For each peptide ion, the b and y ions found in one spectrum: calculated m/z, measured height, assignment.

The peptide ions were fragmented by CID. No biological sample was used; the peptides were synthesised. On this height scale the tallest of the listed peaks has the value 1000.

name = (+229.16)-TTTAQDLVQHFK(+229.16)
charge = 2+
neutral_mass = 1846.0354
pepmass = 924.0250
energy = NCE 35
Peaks
m/z=331.218 | I=60 | ann=b(1),
m/z=376.276 | I=220 | ann=y(1),
m/z=432.266 | I=60 | ann=b(2),
m/z=523.344 | I=430 | ann=y(2),
m/z=533.313 | I=120 | ann=b(3),
m/z=558.324 | I=10 | ann=y(7) 2+,
m/z=604.350 | I=100 | ann=b(4),
m/z=622.353 | I=10 | ann=y(8) 2+,
m/z=657.872 | I=10 | ann=y(9) 2+,
m/z=660.403 | I=430 | ann=y(3),
m/z=662.857 | I=40 | ann=b(10) 2+,
m/z=708.396 | I=20 | ann=y(10) 2+,
m/z=732.409 | I=160 | ann=b(5),
m/z=736.391 | I=40 | ann=b(11) 2+,
m/z=758.920 | I=60 | ann=y(11) 2+,
m/z=788.462 | I=250 | ann=y(4),
m/z=847.436 | I=1000 | ann=b(6),
m/z=887.530 | I=220 | ann=y(5),
m/z=960.520 | I=300 | ann=b(7),
m/z=1000.614 | I=640 | ann=y(6),
m/z=1059.588 | I=390 | ann=b(8),
m/z=1115.641 | I=160 | ann=y(7),
m/z=1187.647 | I=350 | ann=b(9),
m/z=1243.700 | I=100 | ann=y(8),
m/z=1314.737 | I=120 | ann=y(9),
m/z=1324.706 | I=180 | ann=b(10),
m/z=1415.784 | I=70 | ann=y(10),
m/z=1471.774 | I=110 | ann=b(11),
m/z=1516.832 | I=80 | ann=y(11)

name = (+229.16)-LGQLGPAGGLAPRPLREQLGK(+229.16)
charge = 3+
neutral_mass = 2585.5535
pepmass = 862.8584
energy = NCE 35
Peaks
m/z=343.254 | I=154 | ann=b(1),
m/z=376.276 | I=77 | ann=y(1),
m/z=400.276 | I=77 | ann=b(2),
m/z=433.297 | I=77 | ann=y(2),
m/z=480.295 | I=22 | ann=y(6) 2+,
m/z=528.334 | I=341 | ann=b(3),
m/z=536.837 | I=33 | ann=y(7) 2+,
m/z=546.381 | I=77 | ann=y(3),
m/z=585.364 | I=88 | ann=y(8) 2+,
m/z=641.418 | I=231 | ann=b(4),
m/z=663.414 | I=22 | ann=y(9) 2+,
m/z=674.440 | I=187 | ann=y(4),
m/z=698.440 | I=176 | ann=b(5),
m/z=709.427 | I=132 | ann=b(13) 2+,
m/z=711.941 | I=121 | ann=y(10) 2+,
m/z=747.459 | I=110 | ann=y(11) 2+,
m/z=757.954 | I=33 | ann=b(14) 2+,
m/z=795.493 | I=99 | ann=b(6),
m/z=803.482 | I=143 | ann=y(5),
m/z=814.496 | I=55 | ann=b(15) 2+,
m/z=832.512 | I=154 | ann=y(13) 2+,
m/z=866.530 | I=55 | ann=b(7),
m/z=892.546 | I=198 | ann=b(16) 2+,
m/z=896.541 | I=55 | ann=y(15) 2+,
m/z=923.551 | I=44 | ann=b(8),
m/z=945.068 | I=154 | ann=y(16) 2+,
m/z=957.068 | I=154 | ann=b(17) 2+,
m/z=959.584 | I=33 | ann=y(6),
m/z=973.578 | I=297 | ann=y(17) 2+,
m/z=980.573 | I=121 | ann=b(9),
m/z=1021.097 | I=143 | ann=b(18) 2+,
m/z=1030.120 | I=374 | ann=y(18) 2+,
m/z=1072.668 | I=22 | ann=y(7),
m/z=1077.639 | I=33 | ann=b(19) 2+,
m/z=1093.657 | I=143 | ann=b(10),
m/z=1094.150 | I=198 | ann=y(19) 2+,
m/z=1106.150 | I=66 | ann=b(20) 2+,
m/z=1122.661 | I=1000 | ann=y(20) 2+,
m/z=1164.694 | I=132 | ann=b(11),
m/z=1169.720 | I=308 | ann=y(8),
m/z=1261.747 | I=11 | ann=b(12),
m/z=1417.848 | I=33 | ann=b(13),
m/z=1422.874 | I=11 | ann=y(10)

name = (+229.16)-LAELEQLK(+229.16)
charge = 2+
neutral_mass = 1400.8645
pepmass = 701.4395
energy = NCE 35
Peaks
m/z=343.254 | I=650 | ann=b(1),
m/z=376.276 | I=960 | ann=y(1),
m/z=414.291 | I=580 | ann=b(2),
m/z=430.276 | I=50 | ann=y(5) 2+,
m/z=489.360 | I=550 | ann=y(2),
m/z=494.797 | I=120 | ann=y(6) 2+,
m/z=530.316 | I=40 | ann=y(7) 2+,
m/z=543.334 | I=1000 | ann=b(3),
m/z=617.418 | I=600 | ann=y(3),
m/z=656.418 | I=530 | ann=b(4),
m/z=746.461 | I=540 | ann=y(4),
m/z=785.461 | I=700 | ann=b(5),
m/z=859.545 | I=640 | ann=y(5),
m/z=913.519 | I=540 | ann=b(6),
m/z=988.588 | I=390 | ann=y(6),
m/z=1026.603 | I=550 | ann=b(7),
m/z=1059.625 | I=910 | ann=y(7)